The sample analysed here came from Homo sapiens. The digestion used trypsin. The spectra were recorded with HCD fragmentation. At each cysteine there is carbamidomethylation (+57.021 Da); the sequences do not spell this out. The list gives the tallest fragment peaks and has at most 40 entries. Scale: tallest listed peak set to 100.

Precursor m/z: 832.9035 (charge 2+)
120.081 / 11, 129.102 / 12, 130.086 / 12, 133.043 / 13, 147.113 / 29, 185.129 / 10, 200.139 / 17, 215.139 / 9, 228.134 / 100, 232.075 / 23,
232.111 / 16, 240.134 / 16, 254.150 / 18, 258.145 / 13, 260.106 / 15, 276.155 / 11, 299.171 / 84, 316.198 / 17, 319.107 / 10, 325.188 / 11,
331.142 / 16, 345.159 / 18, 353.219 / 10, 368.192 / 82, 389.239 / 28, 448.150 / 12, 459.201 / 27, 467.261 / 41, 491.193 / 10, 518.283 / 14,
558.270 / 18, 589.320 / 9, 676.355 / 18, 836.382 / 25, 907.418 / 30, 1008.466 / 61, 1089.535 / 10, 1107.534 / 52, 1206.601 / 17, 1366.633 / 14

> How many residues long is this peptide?
Residues: 15.

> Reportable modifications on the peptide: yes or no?
Yes. Present: carbamylation on the N-terminus.

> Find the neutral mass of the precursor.
M = (m/z − 1.00728) × 2 = 1663.792 Da.

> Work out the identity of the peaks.
228.134 [b2], 299.171 [b3], 1008.466 [y9], 1107.534 [y10], 907.418 [y8], 147.113 [y1], 389.239 [y3], 459.201 [b4], 836.382 [y7], 232.075 [int AC], 558.270 [b5], 345.159 [int IAC], 676.355 [y6], 200.139 [a2], 1206.601 [y11], 331.142 [int ACV], 232.111 [int CV-CO], 260.106 [int CV], 518.283 [y4], 1366.633 [y12], 258.145 [y2-H2O], 133.043 [imm(C(cam))], 448.150 [int CSAE], 129.102 [y1-H2O], 130.086 [y1-NH3], 276.155 [y2], 185.129 [int IA], 319.107 [int ACS], 589.320 [y5]

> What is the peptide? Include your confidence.
(+43.01)-AIACVVTACSAELEK [very strong]

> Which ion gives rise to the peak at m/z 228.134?
m/z 228.134, ion b2, the first 2 residues (AI), charge 1+.

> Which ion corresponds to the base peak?
At m/z 228.134: b2, corresponding to the first 2 residues (AI), charge 1+.